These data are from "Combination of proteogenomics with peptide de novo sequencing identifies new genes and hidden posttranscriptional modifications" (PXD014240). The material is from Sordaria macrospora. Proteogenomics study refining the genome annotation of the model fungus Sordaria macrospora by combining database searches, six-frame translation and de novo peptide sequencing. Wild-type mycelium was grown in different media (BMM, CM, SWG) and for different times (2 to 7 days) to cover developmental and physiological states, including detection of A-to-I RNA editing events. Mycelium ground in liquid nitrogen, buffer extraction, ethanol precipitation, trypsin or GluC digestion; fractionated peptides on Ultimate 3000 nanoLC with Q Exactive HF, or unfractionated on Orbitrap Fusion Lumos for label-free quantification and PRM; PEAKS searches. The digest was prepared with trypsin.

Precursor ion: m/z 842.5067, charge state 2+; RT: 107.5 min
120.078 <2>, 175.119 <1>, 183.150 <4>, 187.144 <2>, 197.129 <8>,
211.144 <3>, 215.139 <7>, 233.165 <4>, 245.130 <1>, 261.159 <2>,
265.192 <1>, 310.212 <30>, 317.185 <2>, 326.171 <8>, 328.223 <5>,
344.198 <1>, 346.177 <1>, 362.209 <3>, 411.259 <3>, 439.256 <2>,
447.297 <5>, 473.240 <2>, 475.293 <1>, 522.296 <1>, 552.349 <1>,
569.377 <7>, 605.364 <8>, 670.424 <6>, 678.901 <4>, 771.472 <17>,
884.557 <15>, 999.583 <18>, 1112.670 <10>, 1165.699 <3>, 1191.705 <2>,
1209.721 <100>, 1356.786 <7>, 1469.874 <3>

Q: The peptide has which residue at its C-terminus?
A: Arginine (R).

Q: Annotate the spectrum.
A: 175.119 -> y1 +R, 569.377 -> y5, 670.424 -> y6 +T, 771.472 -> y7 +T, 884.557 -> y8 +I, 999.583 -> y9 +D, 1112.670 -> y10 +L, 1209.721 -> y11 +P, 605.364 -> y11++, 1356.786 -> y12 +F, 678.901 -> y12++, 1469.874 -> y13 +L, 215.139 -> b2 +LT, 328.223 -> b3 +L, 475.293 -> b4 +F, 552.349 -> y5-NH3, 1191.705 -> y11-H2O, 197.129 -> b2-H2O, 310.212 -> b3-H2O, 187.144 -> a2, 447.297 -> a4, 183.150 -> internal-PL-CO, 211.144 -> internal-PL, 233.165 -> internal-LF-CO, 245.130 -> internal-FP, 261.159 -> internal-LF, 326.171 -> internal-PLD, 344.198 -> internal-TLF-H2O, 362.209 -> internal-TLF, 439.256 -> internal-PLDI, 473.240 -> internal-FPLD

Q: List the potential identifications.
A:
- LTLFPLDITTPLALR: 0.99

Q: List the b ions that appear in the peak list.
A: b2, b3 and b4.

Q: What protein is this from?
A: Inosine/uridine-preferring nucleoside hydrolase domain-containing protein (SMACR_02814, A0A8S8ZXS2), residues 267 to 281.